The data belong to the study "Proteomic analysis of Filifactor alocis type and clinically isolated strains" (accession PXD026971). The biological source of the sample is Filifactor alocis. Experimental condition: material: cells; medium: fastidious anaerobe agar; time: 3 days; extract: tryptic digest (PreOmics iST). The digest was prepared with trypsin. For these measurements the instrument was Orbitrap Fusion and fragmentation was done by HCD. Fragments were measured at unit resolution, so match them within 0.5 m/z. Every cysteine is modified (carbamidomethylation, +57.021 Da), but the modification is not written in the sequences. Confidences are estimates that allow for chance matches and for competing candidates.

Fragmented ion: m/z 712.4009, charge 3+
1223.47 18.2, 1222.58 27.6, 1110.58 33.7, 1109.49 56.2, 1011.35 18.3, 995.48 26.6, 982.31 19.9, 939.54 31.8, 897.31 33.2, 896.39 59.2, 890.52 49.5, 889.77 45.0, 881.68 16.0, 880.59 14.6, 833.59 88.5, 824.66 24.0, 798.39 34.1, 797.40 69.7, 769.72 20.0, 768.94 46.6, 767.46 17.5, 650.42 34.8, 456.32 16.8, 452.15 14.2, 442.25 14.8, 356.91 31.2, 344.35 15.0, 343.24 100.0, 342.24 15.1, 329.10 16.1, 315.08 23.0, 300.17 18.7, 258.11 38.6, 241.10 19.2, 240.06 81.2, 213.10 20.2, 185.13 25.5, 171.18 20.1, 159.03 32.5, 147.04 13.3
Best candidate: ASVVLEGEQLNVVFGHIPVK
Estimated confidence: 0.99
Close rivals: nothing close
Mods: none
Molecular formula: C98H159N25O28
Error: +1.0 ppm
Share of listed intensity explained: 76%
Bonds covered: 14 of 19
Protein: M18 family aminopeptidase (HMPREF0389_00449, D6GS92)
Protein positions: 182-201
Organism: Filifactor alocis
Explained peaks:
y(1) 147.04
b(2) 159.03
b(3)-H2O 240.06
b(3) 258.11
b(6)^2 300.17
a(4) or b(7)^2 329.10
y(3) 343.24
b(4) 356.91
a(5) 442.25
b(5)-H2O 452.15
y(4) 456.32
y(6) 650.42
y(14)^2 768.94
y(7) 797.40
y(7) isotope 798.39
y(15)^2 833.59
y(16)^2 889.77
y(8) 896.39
y(8) isotope 897.31
y(17)^2 939.54
y(9) 995.48
y(10) 1109.49
y(10) isotope 1110.58
y(11) 1222.58
y(11) isotope 1223.47